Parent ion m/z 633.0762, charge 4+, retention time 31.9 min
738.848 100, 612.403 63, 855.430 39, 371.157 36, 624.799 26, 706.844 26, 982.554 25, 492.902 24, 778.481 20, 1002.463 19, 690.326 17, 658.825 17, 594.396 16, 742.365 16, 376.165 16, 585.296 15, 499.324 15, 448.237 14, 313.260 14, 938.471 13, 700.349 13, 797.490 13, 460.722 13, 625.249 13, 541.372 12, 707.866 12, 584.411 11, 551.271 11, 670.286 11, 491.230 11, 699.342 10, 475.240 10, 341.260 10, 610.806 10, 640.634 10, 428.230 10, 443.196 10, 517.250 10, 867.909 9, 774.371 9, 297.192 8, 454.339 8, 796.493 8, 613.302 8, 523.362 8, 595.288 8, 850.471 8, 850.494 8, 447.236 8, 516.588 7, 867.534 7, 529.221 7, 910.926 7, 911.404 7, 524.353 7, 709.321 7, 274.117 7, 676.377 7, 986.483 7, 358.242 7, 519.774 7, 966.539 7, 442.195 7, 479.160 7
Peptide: KVIISAPSADAPMFVM(+15.99)GVNHETAK [0.99]
Mods: oxidation on M16 | Formula: C111H181N29O34S2 | Error: -0.4 ppm | Share of listed intensity explained: 63% | Backbone bonds with an ion: 17 of 23 | Source protein: Glyceraldehyde-3-phosphate dehydrogenase (gapA, A0A1G5HCQ8) | Measured neutral mass: 2528.276 Da | Residues whose order the peaks leave open: K1-I3, G17-V18, E21-K24
Ion assignments:
| m/z | ion |
|---|---|
| 313.260 | a3 |
| 341.260 | b3 |
| 371.157 | int PSAD |
| 442.195 | int PSADA |
| 448.237 | y4 |
| 454.339 | b4 |
| 475.240 | int PMFV |
| 492.902 | y13(3+) |
| 516.588 | y14(3+) |
| 523.362 | b5-H2O |
| 524.353 | b5-NH3 |
| 541.372 | b5 |
| 551.271 | y10(2+) |
| 584.411 | a6 |
| 585.296 | y5 |
| 594.396 | b6-H2O |
| 612.403 | b6 |
| 624.799 | y11(2+) |
| 690.326 | y12(2+) |
| 699.342 | y6 |
| 738.848 | y13(2+) |
| 774.371 | y14(2+) |
| 778.481 | b8-H2O |
| 796.493 | b8 |
| 850.494 | b9-NH3 |
| 855.430 | y8 |
| 867.534 | b9 |
| 910.926 | y17(2+) |
| 938.471 | y9-CH4SO |
| 982.554 | b10 |
| 1002.463 | y9 |

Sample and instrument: This sample is of Flavobacterium sp. F52 origin. Sample details: material: whole cells; medium: minimal A medium with glucose. The proteins underwent trypsin digestion. Spectra were acquired on Orbitrap Fusion.